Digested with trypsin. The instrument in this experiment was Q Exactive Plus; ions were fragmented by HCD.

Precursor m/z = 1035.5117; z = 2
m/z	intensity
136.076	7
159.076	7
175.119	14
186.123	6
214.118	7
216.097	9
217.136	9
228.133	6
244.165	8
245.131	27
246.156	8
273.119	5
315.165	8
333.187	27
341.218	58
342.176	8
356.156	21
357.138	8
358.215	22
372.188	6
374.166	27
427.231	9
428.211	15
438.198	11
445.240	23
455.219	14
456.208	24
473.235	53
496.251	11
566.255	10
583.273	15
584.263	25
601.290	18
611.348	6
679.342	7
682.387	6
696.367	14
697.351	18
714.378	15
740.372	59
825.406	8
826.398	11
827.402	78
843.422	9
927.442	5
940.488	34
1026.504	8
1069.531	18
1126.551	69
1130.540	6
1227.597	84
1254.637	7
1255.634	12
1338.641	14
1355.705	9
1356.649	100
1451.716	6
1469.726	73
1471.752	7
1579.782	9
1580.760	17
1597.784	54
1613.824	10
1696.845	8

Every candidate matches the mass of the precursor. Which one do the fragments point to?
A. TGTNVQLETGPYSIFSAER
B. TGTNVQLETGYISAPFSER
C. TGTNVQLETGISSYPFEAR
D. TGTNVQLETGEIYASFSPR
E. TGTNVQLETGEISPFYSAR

Which one? E, TGTNVQLETGEISPFYSAR. Totals of matched b and y ions: 14 for A, 14 for B, 16 for C, 17 for D and 21 for E.

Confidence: near certain
Peak assignments:
1356.649  y12
1227.597  y11
827.402  y7
1469.726  y13
1126.551  y10
740.372  y6
1597.784  y14
473.235  b5
940.488  y8
333.187  y3
374.166  b4
584.263  b6-17
456.208  b5-17
445.240  a5
356.156  b4-18
697.351  b7-17
1069.531  y9
601.290  b6
1580.760  y14-17
714.378  b7
1338.641  y12-18
175.119  y1
696.367  b7-18
496.251  y4
826.398  b8-17
1579.782  y14-18
216.097  int(TN)
843.422  b8
1696.845  y15
825.406  b8-18
342.176  int(NVQ)
315.165  int(TNV)
357.138  b4-17
1026.504  prec-18^2+
246.156  y2
214.118  int(NV)
159.076  b2
136.076  Y immonium
228.133  int(VQ)
372.188  int(GTNV)
186.123  int(NV-28)
1451.716  y13-18
1130.540  b11
927.442  b9-17
273.119  int(GTN)
Another precursor seems to contribute: MIIVGSITGNSNTVAGNVPPK (2+, m/z 1035.06): y2 244.165, b2 245.131, y3 341.218, b3 358.215, y6 611.348, y7 682.387, y13 1254.637